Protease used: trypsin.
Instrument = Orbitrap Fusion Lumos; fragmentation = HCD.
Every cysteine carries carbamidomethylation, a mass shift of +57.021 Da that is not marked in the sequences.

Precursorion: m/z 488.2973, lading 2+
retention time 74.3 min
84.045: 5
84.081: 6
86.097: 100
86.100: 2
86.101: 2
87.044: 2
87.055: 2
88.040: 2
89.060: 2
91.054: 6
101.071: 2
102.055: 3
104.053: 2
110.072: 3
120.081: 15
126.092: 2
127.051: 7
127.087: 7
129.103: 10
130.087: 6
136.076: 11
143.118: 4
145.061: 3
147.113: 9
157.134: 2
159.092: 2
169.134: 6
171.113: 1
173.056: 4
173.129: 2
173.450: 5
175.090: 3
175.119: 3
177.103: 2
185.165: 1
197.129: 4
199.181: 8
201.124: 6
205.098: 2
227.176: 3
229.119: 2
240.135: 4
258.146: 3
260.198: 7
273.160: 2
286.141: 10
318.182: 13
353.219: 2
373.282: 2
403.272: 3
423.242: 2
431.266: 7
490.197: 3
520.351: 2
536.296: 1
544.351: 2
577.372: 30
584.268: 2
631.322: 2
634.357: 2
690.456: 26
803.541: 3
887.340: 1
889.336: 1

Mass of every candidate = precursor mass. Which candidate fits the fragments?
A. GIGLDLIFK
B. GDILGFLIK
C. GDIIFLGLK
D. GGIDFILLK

Answer: B, GDILGFLIK.

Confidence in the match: very high, 99%
Ion assignments:
immonium K-NH3	84.08
immonium L/I	86.10
immonium D	88.04
immonium F	120.08
y1-H2O	129.10
y1-NH3	130.09
internal LG-CO	143.12
a2	145.06
y1	147.11
internal LG	171.11
b2	173.06
internal GF-CO	177.10
internal IL-CO	199.18
internal DI-CO	201.12
internal GF	205.10
internal IL	227.18
internal DI	229.12
a3	258.15
y2	260.20
b3	286.14
internal LGF	318.18
y3	373.28
internal ILGF	431.27
y4	520.35
y5	577.37
y6	690.46
y7	803.54